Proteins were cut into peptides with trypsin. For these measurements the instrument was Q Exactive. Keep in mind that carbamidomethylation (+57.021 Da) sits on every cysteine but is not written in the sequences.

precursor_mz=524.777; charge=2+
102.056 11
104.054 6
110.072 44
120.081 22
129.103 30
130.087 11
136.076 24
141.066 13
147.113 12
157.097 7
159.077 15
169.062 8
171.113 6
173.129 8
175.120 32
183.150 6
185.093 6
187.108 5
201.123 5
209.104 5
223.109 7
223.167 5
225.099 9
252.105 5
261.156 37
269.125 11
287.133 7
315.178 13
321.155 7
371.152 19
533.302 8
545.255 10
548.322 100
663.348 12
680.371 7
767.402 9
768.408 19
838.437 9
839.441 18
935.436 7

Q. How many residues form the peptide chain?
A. 9 residues.

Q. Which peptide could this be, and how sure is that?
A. ANTVDPLYR
Assignment confidence: 99%

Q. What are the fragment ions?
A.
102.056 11 ?
104.054 6 ?
110.072 44 ?
120.081 22 ?
129.103 30 ?
130.087 11 ?
136.076 24 imm Y
141.066 13 ?
147.113 12 ?
157.097 7 ?
159.077 15 ?
169.062 8 b2-NH3
171.113 6 ?
173.129 8 ?
175.120 32 y1
183.150 6 ?
185.093 6 ?
187.108 5 ?
201.123 5 ?
209.104 5 ?
223.109 7 ?
223.167 5 ?
225.099 9 ?
252.105 5 ?
261.156 37 ?
269.125 11 b3-H2O
287.133 7 b3
315.178 13 ?
321.155 7 y2-NH3
371.152 19 ?
533.302 8 ?
545.255 10 ?
548.322 100 y4
663.348 12 y5
680.371 7 ?
767.402 9 ?
768.408 19 ?
838.437 9 ?
839.441 18 ?
935.436 7 ?
Looks chimeric with: SAPSYSHASFASISR, charge 3, m/z 523.26; its peaks: b2 = 159.077 | y5 = 533.302 | y6 = 680.371 | y7 = 767.402 | y8 = 838.437